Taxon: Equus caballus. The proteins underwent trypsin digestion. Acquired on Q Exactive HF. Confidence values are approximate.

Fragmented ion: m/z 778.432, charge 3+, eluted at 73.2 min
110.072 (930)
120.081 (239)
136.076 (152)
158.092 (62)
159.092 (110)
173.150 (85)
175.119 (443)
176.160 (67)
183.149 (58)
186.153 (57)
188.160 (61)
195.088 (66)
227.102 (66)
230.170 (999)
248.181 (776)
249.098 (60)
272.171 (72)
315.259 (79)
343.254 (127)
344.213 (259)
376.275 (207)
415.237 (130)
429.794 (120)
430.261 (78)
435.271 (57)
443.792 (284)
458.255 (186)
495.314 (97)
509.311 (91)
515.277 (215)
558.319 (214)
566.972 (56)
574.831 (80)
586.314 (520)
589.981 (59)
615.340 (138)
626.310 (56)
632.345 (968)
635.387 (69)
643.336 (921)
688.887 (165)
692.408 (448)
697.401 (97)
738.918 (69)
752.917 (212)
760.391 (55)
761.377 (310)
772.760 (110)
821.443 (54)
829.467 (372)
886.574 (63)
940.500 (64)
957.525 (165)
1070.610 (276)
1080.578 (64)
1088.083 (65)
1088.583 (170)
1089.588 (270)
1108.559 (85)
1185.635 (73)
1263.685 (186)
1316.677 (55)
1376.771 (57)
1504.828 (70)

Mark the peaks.
mz,ion
110.072,Imm-H
120.081,Imm-F
158.092,y1-NH3
175.119,y1
195.088,internal-HG
230.170,whole tag
315.259,a1
343.254,b1
415.237,y7(2+)
435.271,y3
443.792,b4(2+)
509.311,b5(2+)
574.831,b6(2+)
632.345,b7(2+)
635.387,y5
688.887,b8(2+)
692.408,y6
752.917,b9(2+)
772.760,precursor-NH3(3+)
821.443,b10(2+)
829.467,y7
886.574,b4
940.500,y8-NH3
957.525,y8
1070.610,y9
1185.635,y10
1263.685,b7
1316.677,y11
1376.771,b8
1504.828,b9

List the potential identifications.
[TMT6plex]-LK[TMT6plex]GEMMDLQHGSLFLR
Est. probability: 99%
Could also be: none

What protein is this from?
L-lactate dehydrogenase (LDHA, A0A9L0S7B8), residues 152 to 167.

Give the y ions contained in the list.
y1, y3, y5, y6, y7, y8, y9, y10 and y11.